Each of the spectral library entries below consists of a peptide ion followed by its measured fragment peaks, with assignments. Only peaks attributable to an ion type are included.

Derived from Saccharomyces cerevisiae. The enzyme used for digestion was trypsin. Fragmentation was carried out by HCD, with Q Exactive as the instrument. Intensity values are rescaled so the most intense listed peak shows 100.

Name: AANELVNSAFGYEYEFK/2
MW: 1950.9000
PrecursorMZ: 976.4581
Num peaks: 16
147.113 24 y1
226.083 21 internal-NE-H2O
244.093 96 internal-NE
257.124 33 b3
294.180 73 y2
357.177 44 internal-NEL
386.167 80 b4
405.213 28 y3-H2O
482.224 25 b5-NH3
499.256 36 b5
586.283 36 y4
935.422 74 y7
1082.479 67 y8
1240.545 35 y10
1354.592 100 y11
1453.669 40 y12
Conf.: 99%